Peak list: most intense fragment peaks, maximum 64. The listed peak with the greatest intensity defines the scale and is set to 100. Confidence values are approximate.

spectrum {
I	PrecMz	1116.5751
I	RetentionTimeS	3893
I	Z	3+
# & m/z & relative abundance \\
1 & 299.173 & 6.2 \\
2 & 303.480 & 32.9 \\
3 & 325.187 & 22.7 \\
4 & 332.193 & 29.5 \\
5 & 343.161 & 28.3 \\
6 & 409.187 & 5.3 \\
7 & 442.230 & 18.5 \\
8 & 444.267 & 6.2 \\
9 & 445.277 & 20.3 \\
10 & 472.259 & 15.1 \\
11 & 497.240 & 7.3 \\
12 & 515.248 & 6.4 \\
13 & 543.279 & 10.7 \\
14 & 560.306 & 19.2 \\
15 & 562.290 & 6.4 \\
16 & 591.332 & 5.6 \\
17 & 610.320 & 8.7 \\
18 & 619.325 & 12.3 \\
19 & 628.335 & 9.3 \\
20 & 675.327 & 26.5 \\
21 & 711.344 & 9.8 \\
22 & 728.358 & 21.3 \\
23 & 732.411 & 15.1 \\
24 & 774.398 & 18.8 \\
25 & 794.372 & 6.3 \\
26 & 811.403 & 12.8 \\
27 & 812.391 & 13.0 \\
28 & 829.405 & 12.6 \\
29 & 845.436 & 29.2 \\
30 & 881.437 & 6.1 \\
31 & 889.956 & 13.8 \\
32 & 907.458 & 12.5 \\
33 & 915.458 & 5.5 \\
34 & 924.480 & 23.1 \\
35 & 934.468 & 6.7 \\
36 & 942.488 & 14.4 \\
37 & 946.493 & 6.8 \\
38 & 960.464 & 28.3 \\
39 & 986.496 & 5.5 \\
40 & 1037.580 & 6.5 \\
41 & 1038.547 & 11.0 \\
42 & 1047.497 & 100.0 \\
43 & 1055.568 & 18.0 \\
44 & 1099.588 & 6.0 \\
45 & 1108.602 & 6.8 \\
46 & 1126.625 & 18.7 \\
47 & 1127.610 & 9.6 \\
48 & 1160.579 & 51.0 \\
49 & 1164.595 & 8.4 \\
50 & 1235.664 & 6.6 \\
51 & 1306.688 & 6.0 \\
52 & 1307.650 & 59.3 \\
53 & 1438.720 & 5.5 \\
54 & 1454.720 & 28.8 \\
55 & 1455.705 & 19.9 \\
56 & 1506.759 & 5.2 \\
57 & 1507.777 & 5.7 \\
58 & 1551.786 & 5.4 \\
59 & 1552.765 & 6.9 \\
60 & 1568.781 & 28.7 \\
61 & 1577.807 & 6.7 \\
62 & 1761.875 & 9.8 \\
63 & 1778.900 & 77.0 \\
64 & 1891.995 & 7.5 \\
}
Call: DINVTNATLLAGGSELPINFFISDAVDDIGQK
Confidence in the match: very high
Mods: none
Molecular formula: C148H235N37O51
Calculated mass: 3346.6933 Da
Precursor error: +3.0 ppm
Share of listed intensity explained: 74%
Cleavages seen: 20 of 31
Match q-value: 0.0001
Neutral mass: 3346.703 Da
Peak assignments:
y10 1047.497
y16 1778.900
y12 1307.650
y11 1160.579
y3 332.193
y8 845.436
y13 1454.720
b3 343.161
y9 960.464
y6 675.327
b9-H2O 924.480
PIN internal 325.187
b7 728.358
y4 445.277
y5 560.306
y7 774.398
b4 442.230
b10 1055.568
PINF internal 472.259
PINFFI internal 732.411
b9 942.488
y16 2+ 889.956
b8-H2O 811.403
b8 829.405
PINFF internal 619.325
b10-NH3 1038.547
b5 543.279
y16-NH3 1761.875
y17 1891.995
y17 2+ 946.493
b11-H2O 1108.602
y10-H2O 2+ 515.248
IGQ internal 299.173
y16-NH3 2+ 881.437
b15-H2O 1438.720
NFF internal 409.187

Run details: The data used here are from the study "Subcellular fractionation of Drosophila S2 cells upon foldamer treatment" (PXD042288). The biological material was derived from Drosophila melanogaster. Sample details: material: cultured cells; medium: Schneider's Drosophila medium; time: 48 h. Enzyme: trypsin. The instrument was Q Exactive HF, and the fragmentation method was HCD.